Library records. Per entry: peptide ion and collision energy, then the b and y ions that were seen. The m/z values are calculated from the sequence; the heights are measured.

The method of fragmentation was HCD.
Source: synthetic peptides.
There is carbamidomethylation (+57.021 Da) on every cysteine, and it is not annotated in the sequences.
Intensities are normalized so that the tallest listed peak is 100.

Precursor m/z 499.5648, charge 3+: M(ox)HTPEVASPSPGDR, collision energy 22
175.119 3 y1
222.614 6 y4^2
266.130 3 y5^2
285.102 5 b2
306.626 3 b5^2
314.656 87 y6^2
356.160 13 b6^2
358.172 33 y7^2
386.149 11 b3
391.679 38 b7^2
435.195 28 b8^2
444.220 32 y4
483.721 2 b9^2
527.237 2 b10^2
531.252 16 y5
612.245 21 b5
628.305 100 y6
711.313 31 b6
715.337 30 y7
782.350 31 b7
786.374 9 y8
869.382 20 b8
1053.467 1 b10

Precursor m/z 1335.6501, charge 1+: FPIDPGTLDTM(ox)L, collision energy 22
627.314 4 b6
728.361 9 b7
841.445 24 b8
863.418 100 y8
956.472 24 b9
978.445 30 y9
1057.520 15 b10
1091.529 6 y10
1188.582 8 y11
1204.555 16 b11

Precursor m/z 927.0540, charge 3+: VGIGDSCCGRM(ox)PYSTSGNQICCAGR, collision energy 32
157.097 13 b2
175.119 20 y1
232.140 22 y2
270.181 11 b3
303.178 14 y3
442.230 15 b5
463.208 39 y4
605.244 22 b11^2
623.239 100 y5
653.771 7 b12^2
736.323 74 y6
737.314 18 y13^2
785.840 12 y14^2
864.381 37 y7
965.919 11 y17^2
978.424 17 y8
1035.446 65 y9
1045.935 19 y18^2
1062.446 15 b10
1122.478 53 y10
1125.950 9 y19^2
1169.466 31 y20^2
1209.481 21 b11
1226.980 10 y21^2
1255.490 63 y22^2
1310.558 60 y12

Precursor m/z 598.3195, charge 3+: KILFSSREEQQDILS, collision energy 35
106.050 18 y1
219.134 15 y2
242.186 6 b2
355.270 6 b3
416.756 1 b7^2
481.277 1 b8^2
502.339 3 b4
545.798 9 b9^2
559.278 1 y9^2
609.828 12 b10^2
673.857 7 b11^2
731.370 100 b12^2
787.912 11 b13^2
844.454 1 b14^2
1090.589 1 b9
1218.648 1 b10
1461.733 2 b12

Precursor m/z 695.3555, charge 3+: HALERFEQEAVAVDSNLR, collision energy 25
175.119 20 y1
209.103 24 b2
226.119 8 b4^2
489.278 22 y4
506.254 12 b8^2
570.775 37 b9^2
604.305 24 y5
606.294 100 b10^2
655.828 56 b11^2
691.347 59 b12^2
703.373 35 y6
740.881 12 b13^2
774.410 61 y7
798.394 17 b14^2
841.910 6 b15^2
873.479 19 y8
881.940 9 y15^2
883.442 5 b7
938.482 62 y16^2
944.516 8 y9
974.000 34 y17^2
1011.501 5 b8
1211.580 8 b10

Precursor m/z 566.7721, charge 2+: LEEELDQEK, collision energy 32
147.113 9 y1
243.134 65 b2
276.155 7 y2
316.666 2 y5^2
372.177 10 b3
404.214 13 y3
501.219 5 b4
519.241 33 y4
632.325 31 y5
761.368 30 y6
890.410 100 y7
1019.453 56 y8

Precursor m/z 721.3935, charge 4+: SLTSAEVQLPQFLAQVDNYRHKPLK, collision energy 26
147.113 12 y1
201.123 44 b2
260.197 6 y2
302.171 7 b3
357.250 26 y3
460.240 7 b5
485.345 2 y4
528.309 3 y8^2
585.823 4 y9^2
589.283 11 b6
635.357 5 y10^2
652.027 64 y16^3
688.351 11 b7
689.721 6 y17^3
699.386 12 y11^2
734.905 31 y12^2
791.447 22 y13^2
816.410 11 b8
842.775 5 b22^3
864.981 36 y14^2
929.010 11 y15^2
929.494 24 b9
977.536 100 y16^2
1034.078 14 y17^2
1098.108 8 y18^2
1147.642 5 y19^2